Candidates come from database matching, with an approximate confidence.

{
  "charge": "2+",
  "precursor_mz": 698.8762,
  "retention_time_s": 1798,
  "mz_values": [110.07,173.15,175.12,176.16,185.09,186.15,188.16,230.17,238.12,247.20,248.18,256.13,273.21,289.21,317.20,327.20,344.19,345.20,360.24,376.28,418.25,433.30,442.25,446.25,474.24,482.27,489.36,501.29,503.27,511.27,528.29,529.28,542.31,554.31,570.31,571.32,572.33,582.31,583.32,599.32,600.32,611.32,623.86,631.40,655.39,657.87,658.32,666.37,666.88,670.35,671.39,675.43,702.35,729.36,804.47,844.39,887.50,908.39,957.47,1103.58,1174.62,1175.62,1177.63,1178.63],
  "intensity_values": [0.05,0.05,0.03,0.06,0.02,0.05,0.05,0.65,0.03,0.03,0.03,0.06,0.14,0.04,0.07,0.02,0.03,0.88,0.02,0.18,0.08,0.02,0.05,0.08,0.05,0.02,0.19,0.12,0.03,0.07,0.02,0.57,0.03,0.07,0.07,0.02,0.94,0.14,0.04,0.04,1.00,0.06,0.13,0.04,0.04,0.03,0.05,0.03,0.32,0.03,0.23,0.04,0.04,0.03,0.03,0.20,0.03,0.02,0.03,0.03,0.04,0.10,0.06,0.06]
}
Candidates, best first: {"(tmt)-SEM(ox)EADIK(tmt)": "high"}
Modifications: a TMT 6/10/11-plex tag on the N-terminus, oxidation on M3 and a TMT 6/10/11-plex tag on K8; Precursor error: +4.1 ppm; From protein: Protein PALS2 (Pals2, Q9JLB0); Protein's organism: Mus musculus; Precursor neutral mass: 1395.738 Da; Stretches of unproven order: A5-D6
Peak labels: whole tag 230.17, a1 289.21, b1 317.20, y1 376.28, a2 418.25, b2 446.25, y2 489.36, b3-CH4SO 529.28, b4-CH4SO 658.32, precursor-CH4SO(2+) 666.88, y4 675.43, b5-CH4SO 729.36, y5 804.47, b6-CH4SO 844.39, y6-CH4SO 887.50, b6 908.39, b7-CH4SO 957.47

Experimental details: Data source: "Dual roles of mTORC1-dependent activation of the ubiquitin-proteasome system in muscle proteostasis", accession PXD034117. The origin of the sample is Mus musculus. Sample details: material: skeletal muscle. Digest: trypsin. The measurements were made on Q Exactive HF.